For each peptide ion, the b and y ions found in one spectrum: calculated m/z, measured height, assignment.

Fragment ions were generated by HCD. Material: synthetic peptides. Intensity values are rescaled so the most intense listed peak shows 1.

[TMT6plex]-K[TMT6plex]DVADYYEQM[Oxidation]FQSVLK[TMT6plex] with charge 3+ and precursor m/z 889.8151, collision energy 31
294.2177:0.02 = b1++
351.7312:0.22 = b2++
376.2757:0.57 = y1
401.2654:0.05 = b3++
402.2631:0.02 = y5++
436.7839:0.07 = b4++
475.7972:0.01 = y6++
489.3598:0.85 = y2
494.2974:0.86 = b5++
549.3149:0.01 = y7++
575.8290:0.32 = b6++
587.4281:0.05 = b1
588.4282:0.39 = y3
613.3442:0.03 = y8++
657.3607:0.37 = b7++
675.4603:1.00 = y4
702.4550:0.10 = b2
721.8820:0.66 = b8++
785.9113:0.96 = b9++
801.5234:0.05 = b3
803.5188:0.53 = y5
859.4290:0.75 = b10++
872.5605:0.05 = b4
932.9632:0.32 = b11++
933.9609:0.04 = y13++
950.5872:0.58 = y6
983.4951:0.06 = y14++
987.5875:0.25 = b5
996.9925:0.36 = b12++
1040.5085:0.15 = b13++
1041.0085:0.14 = y15++
1090.0427:0.08 = b14++
1097.6227:0.14 = y7
1146.5847:0.06 = b15++
1150.6509:0.16 = b6
1225.6812:0.11 = y8
1313.7142:0.18 = b7
1354.7238:0.06 = y9
1442.7567:0.25 = b8
1517.7871:0.02 = y10
1570.8153:0.11 = b9
1680.8505:0.04 = y11
1717.8507:0.03 = b10
1864.9192:0.01 = b11

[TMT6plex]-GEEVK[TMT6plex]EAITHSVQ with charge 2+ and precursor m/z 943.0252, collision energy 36
147.0764:0.22 = y1
416.2343:0.13 = b2
470.2358:0.24 = y4
545.2769:0.27 = b3
565.8265:0.35 = b6++
571.2834:0.13 = y5
601.3451:0.76 = b7++
657.8871:0.88 = b8++
708.4109:1.00 = b9++
755.4046:0.14 = y7
776.9404:0.97 = b10++
820.4564:0.79 = b11++
869.9906:0.26 = b12++
1001.6031:0.13 = b5
1130.6458:0.26 = b6
1201.6829:0.38 = b7
1314.7670:0.30 = b8
1415.8146:0.14 = b9

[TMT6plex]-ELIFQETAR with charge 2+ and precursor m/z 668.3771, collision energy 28
175.1190:0.94 = y1
246.1561:0.13 = y2
347.2037:0.83 = y3
359.2128:1.00 = b1
472.2969:0.64 = b2
476.2463:0.08 = y4
585.3809:0.87 = b3
604.3049:0.12 = y5
732.4493:0.34 = b4
751.3734:0.36 = y6
860.5079:0.20 = b5
864.4574:0.21 = y7
977.5414:0.29 = y8
989.5505:0.29 = b6
1090.5981:0.10 = b7
1161.6353:0.09 = b8

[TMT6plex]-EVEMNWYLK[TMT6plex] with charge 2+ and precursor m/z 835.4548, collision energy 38
359.2128:1.00 = b1
376.2757:0.95 = y1
458.2812:0.41 = b2
489.3598:0.55 = y2
587.3238:0.80 = b3
652.4232:0.44 = y3
718.3643:0.34 = b4
832.4072:0.73 = b5
838.5024:0.19 = y4
952.5453:0.12 = y5
1018.4865:0.28 = b6
1083.5858:0.08 = y6
1181.5498:0.14 = b7
1212.6284:0.06 = y7
1294.6339:0.06 = b8
1311.6969:0.06 = y8

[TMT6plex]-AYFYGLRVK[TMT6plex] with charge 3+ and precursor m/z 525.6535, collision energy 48
301.2073:0.79 = b1
376.2757:0.91 = y1
401.2790:0.03 = y5++
464.2707:1.00 = b2
475.3441:0.45 = y2
482.8107:0.05 = y6++
550.8082:0.06 = b7++
556.3449:0.05 = y7++
611.3391:0.70 = b3
637.8766:0.07 = y8++
774.4024:0.15 = b4
801.5508:0.03 = y5
831.4238:0.24 = b5
944.5079:0.05 = b6
964.6141:0.05 = y6

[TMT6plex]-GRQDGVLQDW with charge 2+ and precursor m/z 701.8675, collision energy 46
205.0972:0.56 = y1
287.1917:0.20 = b1
320.1241:0.27 = y2
372.2035:1.00 = b5++
421.7377:0.36 = b6++
443.2928:0.47 = b2
542.3090:0.13 = b8++
571.3514:0.29 = b3
686.3783:0.87 = b4
743.3998:0.84 = b5
842.4682:0.38 = b6
955.5522:0.24 = b7

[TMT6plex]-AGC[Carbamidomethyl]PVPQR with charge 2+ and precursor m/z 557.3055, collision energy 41
175.1190:0.63 = y1
301.2073:0.10 = b1
358.2288:0.19 = b2
400.2303:0.29 = y3
518.2595:1.00 = b3
596.3515:0.26 = y5
615.3122:0.11 = b4
714.3806:0.49 = b5
813.4036:0.25 = y7

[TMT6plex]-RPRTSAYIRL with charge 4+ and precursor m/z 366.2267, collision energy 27
132.1019:0.08 = y1
193.6393:0.30 = b1++
213.8132:0.04 = b3+++
247.4958:0.10 = b4+++
276.5065:0.17 = b5+++
282.6788:0.11 = y4++
288.2030:0.49 = y2
300.1855:0.17 = b6+++
354.5400:0.18 = b7+++
392.2346:0.09 = b8+++
401.2871:1.00 = y3
414.2561:0.07 = b5++
449.7747:0.19 = b6++
531.3063:0.33 = b7++
538.8142:0.37 = y9++
564.3504:0.44 = y4
587.8483:0.04 = b8++
635.3875:0.14 = y5
722.4196:0.11 = y6

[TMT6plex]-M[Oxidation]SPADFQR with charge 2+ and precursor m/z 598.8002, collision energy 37
175.1190:0.38 = y1
303.1775:0.04 = y2
377.2056:0.08 = b1
450.2459:1.00 = y3
464.2376:0.06 = b2
565.2729:0.03 = y4
632.3275:0.04 = b4
636.3100:0.02 = y5
733.3628:0.40 = y6
747.3544:0.24 = b5
820.3948:0.24 = y7
894.4229:0.04 = b6
1022.4814:0.02 = b7